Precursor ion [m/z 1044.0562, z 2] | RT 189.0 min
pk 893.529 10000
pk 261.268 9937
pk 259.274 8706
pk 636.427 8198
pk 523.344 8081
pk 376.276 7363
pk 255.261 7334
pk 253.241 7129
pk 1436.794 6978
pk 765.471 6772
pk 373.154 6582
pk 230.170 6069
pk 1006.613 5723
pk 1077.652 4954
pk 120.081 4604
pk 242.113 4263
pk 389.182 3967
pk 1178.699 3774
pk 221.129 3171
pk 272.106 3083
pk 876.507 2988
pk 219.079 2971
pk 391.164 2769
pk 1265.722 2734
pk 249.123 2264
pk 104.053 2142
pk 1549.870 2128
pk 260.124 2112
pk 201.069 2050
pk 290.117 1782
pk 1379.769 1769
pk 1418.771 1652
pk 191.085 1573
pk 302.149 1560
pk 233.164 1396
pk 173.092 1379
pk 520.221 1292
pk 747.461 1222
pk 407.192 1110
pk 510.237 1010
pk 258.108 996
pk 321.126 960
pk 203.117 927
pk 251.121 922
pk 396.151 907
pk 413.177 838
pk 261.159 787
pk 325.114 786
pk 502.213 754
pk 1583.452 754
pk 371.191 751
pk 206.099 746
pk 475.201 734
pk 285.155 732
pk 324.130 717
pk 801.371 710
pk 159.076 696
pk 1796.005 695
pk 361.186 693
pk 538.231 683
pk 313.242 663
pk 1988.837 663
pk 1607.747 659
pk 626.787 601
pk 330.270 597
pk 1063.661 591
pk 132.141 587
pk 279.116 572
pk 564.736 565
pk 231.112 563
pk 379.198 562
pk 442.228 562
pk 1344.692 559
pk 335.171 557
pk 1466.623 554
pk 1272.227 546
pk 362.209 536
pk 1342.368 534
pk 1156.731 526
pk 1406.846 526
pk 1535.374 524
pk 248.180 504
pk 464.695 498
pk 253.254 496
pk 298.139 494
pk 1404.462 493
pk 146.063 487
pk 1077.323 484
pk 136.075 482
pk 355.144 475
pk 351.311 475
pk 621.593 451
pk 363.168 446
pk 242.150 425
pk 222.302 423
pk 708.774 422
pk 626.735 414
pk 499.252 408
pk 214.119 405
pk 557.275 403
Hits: {"MSATFIGNSTAIQELFK(tmt)": "tentative, 50%", "MSATFIGNSTAIQEIFK(tmt)": "tentative, 50%"}
Mass alone cannot separate the I and L versions.
Precursor neutral mass: 2086.098 Da
Fragment assignments, assuming the first: 104.053 = immonium M, 120.081 = immonium F, 159.076 = int SA, 173.092 = int AT, 191.085 = a(2), 201.069 = b(2)-H2O, 219.079 = b(2), 221.129 = int TF-CO, 230.170 = whole tag, 231.112 = int TF-H2O, 233.164 = int FI-CO, 242.113 = int SAT-H2O, 242.150 = int IQ, 249.123 = int TF, 258.108 = int QE, 260.124 = int SAT, 261.159 = int FI, 272.106 = b(3)-H2O, 285.155 = int IGN, 290.117 = b(3), 362.209 = int TFI, 363.168 = a(4), 371.191 = int IQE, 373.154 = b(4)-H2O, 376.276 = y(1), 391.164 = b(4), 407.192 = int SATF, 442.228 = int AIQE, 510.237 = a(5), 520.221 = b(5)-H2O, 523.344 = y(2), 538.231 = b(5), 636.427 = y(3), 747.461 = y(4)-H2O, 765.471 = y(4), 876.507 = y(5)-NH3, 893.529 = y(5), 1006.613 = y(6), 1077.652 = y(7), 1178.699 = y(8), 1265.722 = y(9), 1379.769 = y(10), 1418.771 = y(11)-H2O, 1436.794 = y(11), 1549.870 = y(12)

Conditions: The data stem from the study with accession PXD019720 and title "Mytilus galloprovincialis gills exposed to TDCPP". This one is from Mytilus galloprovincialis. The peptides come from proteins digested with trypsin. The mass spectrometer used for acquisition was LTQ Orbitrap Elite.